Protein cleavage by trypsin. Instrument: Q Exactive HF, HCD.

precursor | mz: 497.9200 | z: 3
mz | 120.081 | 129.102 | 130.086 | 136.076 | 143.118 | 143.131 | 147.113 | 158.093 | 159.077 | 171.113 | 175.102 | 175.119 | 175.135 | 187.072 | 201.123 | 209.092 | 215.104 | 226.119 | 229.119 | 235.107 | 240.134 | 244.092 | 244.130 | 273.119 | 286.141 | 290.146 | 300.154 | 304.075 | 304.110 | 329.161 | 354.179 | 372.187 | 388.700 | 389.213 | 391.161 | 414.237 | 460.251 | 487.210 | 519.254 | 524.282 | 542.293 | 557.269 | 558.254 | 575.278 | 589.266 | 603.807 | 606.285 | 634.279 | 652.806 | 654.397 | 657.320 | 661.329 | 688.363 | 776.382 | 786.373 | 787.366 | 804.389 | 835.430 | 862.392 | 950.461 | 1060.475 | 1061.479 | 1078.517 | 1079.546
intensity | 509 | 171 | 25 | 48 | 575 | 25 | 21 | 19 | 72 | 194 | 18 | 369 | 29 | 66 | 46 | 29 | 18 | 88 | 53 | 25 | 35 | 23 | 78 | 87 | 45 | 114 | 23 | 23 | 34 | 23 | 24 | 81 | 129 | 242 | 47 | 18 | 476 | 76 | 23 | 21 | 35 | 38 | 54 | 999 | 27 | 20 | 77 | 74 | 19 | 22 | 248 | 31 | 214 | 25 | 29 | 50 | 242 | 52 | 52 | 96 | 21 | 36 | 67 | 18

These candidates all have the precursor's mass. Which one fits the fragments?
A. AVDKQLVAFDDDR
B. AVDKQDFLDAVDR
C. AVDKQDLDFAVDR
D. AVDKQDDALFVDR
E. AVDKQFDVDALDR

B
Count the b and y ions that match: 10 for A, 18 for B, 15 for C, 14 for D and 12 for E.

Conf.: 0.99
Peak annotations: 175.119: y1, 290.146: y2, 389.213: y3, 460.251: y4, 575.278: y5, 688.363: y6, 835.430: y7, 950.461: y8, 1078.517: y9, 603.807: y10^2, 661.329: y11^2, 171.113: b2, 286.141: b3, 414.237: b4, 542.293: b5, 657.320: b6, 329.161: b6^2, 804.389: b7, 158.093: y1-17, 273.119: y2-17, 372.187: y3-17, 557.269: y5-18, 558.254: y5-17, 652.806: y11-17^2, 524.282: b5-18, 786.373: b7-18, 787.366: b7-17, 143.118: a2, 159.077: internal DA-28, 187.072: internal DA, 201.123: internal LD-28, 215.104: internal VD, 229.119: internal LD, 244.092: internal QD, 244.130: internal DK, 300.154: internal LDA, 391.161: internal QDF, 519.254: internal KQDF, 120.081: immonium F